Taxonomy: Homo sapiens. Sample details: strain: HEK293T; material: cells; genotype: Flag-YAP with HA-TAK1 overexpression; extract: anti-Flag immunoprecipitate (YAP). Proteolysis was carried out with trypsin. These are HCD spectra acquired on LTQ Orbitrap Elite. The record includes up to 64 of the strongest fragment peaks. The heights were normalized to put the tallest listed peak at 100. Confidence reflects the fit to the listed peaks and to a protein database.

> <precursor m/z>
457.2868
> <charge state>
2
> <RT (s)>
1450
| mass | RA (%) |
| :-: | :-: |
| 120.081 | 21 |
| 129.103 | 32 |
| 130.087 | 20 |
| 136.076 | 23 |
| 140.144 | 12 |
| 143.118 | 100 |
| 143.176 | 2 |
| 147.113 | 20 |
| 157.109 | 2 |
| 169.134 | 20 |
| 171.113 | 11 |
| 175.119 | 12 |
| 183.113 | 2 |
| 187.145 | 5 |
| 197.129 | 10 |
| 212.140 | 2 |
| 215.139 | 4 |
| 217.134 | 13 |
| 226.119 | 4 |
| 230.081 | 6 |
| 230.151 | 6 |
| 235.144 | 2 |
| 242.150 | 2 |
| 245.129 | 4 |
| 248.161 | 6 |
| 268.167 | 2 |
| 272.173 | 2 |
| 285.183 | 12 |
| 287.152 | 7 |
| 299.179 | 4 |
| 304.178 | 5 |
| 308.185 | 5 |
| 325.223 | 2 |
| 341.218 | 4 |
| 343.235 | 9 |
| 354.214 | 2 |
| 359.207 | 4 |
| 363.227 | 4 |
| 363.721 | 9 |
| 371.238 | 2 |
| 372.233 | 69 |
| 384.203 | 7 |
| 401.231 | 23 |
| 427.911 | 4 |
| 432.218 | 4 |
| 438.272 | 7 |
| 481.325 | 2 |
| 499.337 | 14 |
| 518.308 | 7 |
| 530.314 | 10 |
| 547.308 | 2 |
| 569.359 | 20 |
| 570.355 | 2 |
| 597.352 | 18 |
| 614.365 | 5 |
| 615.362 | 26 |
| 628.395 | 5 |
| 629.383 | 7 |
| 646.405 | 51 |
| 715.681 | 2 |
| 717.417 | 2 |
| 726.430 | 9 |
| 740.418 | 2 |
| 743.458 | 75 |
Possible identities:
1) GIPFRPVK, probability 0.95
Chemical formula: C44H72N12O9; Monoisotopic mass: 912.5545 Da; Precursor error: +4.9 ppm; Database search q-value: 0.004; Taxon: Homo sapiens; Observed mass: 912.559 Da
Peak labels: {"imm. F": 120.081, "y1-H2O": 129.103, "y1-NH3": 130.087, "a2": 143.118, "y1": 147.113, "int. PV-CO": 169.134, "b2": 171.113, "int. PV": 197.129, "int. PF-CO": 217.134, "int. PF": 245.129, "b3": 268.167, "int. FR": 304.178, "y3-H2O": 325.223, "y3": 343.235, "y6-NH3²⁺": 363.721, "y6²⁺": 372.233, "int. PFR": 401.231, "y4-H2O": 481.325, "y4": 499.337, "int. PFRPV": 597.352, "y5-NH3": 629.383, "y5": 646.405, "y6-NH3": 726.430, "y6": 743.458}